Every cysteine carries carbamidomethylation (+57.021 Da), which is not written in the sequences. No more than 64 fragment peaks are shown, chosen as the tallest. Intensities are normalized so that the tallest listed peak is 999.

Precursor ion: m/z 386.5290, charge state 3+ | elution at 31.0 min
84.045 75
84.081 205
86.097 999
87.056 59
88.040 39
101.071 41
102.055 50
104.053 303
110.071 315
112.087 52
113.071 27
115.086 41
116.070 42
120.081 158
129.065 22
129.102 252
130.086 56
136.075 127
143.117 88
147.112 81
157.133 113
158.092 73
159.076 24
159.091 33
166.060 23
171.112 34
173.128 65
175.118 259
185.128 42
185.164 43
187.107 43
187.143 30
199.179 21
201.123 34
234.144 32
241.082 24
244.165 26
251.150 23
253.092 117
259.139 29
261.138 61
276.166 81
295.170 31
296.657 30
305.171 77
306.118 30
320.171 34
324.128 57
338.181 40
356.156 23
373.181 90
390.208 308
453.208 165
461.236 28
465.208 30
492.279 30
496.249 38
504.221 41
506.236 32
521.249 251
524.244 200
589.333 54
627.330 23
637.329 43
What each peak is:
| m/z | ion |
|---|---|
| 175.118 | y1 +R |
| 276.166 | y2 +T |
| 390.208 | y3 +N |
| 521.249 | y4 +M |
| 201.123 | b2 +SL |
| 338.181 | b3 +H |
| 453.208 | b4 +D |
| 524.244 | b5 +A |
| 637.329 | b6 +I |
| 158.092 | y1-NH3 |
| 259.139 | y2-NH3 |
| 373.181 | y3-NH3 |
| 504.221 | y4-NH3 |
| 320.171 | b3-H2O |
| 506.236 | b5-H2O |
| 173.128 | a2 |
| 496.249 | a5 |
| 157.133 | int(AI-CO) |
| 185.128 | int(AI) |
| 251.150 | int(LH) |
| 253.092 | int(HD) |
| 324.128 | int(HDA) |
| 86.097 | imm(L/I) |
| 87.056 | imm(N) |
| 88.040 | imm(D) |
| 104.053 | imm(M) |
| 110.071 | imm(H) |
| 112.087 | imm(R-NH3) |
Proposed sequence: SLHDAIMNTR (high)
Calculated monoisotopic mass: 1156.5659 Da
Backbone bonds with an ion: 8 of 9
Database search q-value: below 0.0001
Protein match: T-complex protein 1 subunit eta (PANT1444_LOCUS7089, A0A7S0EGC6)
Species: Phaeocystis antarctica
Observed mass: 1156.565 Da

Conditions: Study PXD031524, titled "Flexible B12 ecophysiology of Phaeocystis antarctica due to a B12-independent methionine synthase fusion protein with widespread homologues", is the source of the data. Derived from Phaeocystis antarctica. The digestion used trypsin. Analysis was carried out on Q Exactive.